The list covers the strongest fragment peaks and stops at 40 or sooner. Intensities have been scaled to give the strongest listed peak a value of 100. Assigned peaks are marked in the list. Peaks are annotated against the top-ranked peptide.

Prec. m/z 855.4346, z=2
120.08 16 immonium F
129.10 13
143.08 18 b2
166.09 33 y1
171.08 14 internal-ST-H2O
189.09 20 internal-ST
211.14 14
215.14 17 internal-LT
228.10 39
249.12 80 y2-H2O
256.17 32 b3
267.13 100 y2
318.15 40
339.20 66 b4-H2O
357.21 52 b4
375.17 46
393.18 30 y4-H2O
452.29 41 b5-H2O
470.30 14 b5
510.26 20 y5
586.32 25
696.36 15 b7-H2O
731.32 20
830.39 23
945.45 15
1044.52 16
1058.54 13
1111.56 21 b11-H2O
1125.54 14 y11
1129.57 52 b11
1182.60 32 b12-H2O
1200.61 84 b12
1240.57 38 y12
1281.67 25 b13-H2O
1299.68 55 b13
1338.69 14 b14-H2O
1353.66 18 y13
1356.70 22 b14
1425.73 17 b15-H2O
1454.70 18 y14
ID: AALTIDEKGTEAVGSTF (high, 99%)
Chemical formula: C74H120N18O28 | Calculated monoisotopic mass: 1708.8519 Da | Cleavages seen: 11 of 16 | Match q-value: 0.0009 | Protein: Alpha-1-antiproteinase (SERPINA1, P34955) | Organism: Bos taurus | Order not fixed by the main ion series: E7-E11

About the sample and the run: The study covers Homo sapiens and Human immunodeficiency virus 1. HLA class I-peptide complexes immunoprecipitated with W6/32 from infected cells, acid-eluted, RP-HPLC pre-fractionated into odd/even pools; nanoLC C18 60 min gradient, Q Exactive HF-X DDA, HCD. Sample details: strain: CD4.221-C*12:02; material: B lymphoblastoid cells; treatment: HIV-1 NL4-3 PolV472A infection; genotype: virus Pol V472A mutant; time: 3 days post infection; extract: HLA class I peptides (W6/32 immunoprecipitation); fraction: even fraction pool. No enzymatic digestion preceded the measurement of these peptides.